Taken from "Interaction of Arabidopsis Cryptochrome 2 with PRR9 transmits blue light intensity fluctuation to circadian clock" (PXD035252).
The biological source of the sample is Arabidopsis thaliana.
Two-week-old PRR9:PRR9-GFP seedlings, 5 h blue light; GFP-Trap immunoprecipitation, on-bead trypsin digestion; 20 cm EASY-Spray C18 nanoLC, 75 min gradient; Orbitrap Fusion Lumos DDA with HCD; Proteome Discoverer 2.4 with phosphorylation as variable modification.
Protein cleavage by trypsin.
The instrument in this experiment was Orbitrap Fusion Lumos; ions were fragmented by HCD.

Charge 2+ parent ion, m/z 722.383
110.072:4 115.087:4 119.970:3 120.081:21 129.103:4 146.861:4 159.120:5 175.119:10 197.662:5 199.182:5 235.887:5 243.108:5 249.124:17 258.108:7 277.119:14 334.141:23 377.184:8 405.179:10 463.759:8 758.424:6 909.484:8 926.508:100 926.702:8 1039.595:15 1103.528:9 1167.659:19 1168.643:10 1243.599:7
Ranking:
1. FEGALPANQLVER (99%)
Modified residues: none
Theoretical neutral mass: 1442.7518 Da
Explained intensity: 79%
Cleavages seen: 6 of 12
Neutral mass: 1442.751 Da
Order not shown by the fragments: F1-E2, P6-A7, N8-E12
Annotated peaks: 926.508 is y8, 334.141 is b3, 120.081 is F immonium, 1167.659 is y11, 249.124 is a2, 1039.595 is y9, 277.119 is b2, 175.119 is y1, 405.179 is b4, 909.484 is y8-NH3, 377.184 is a4, 463.759 is y8^2, 258.108 is internal-EGA, 758.424 is y6, 243.108 is internal-NQ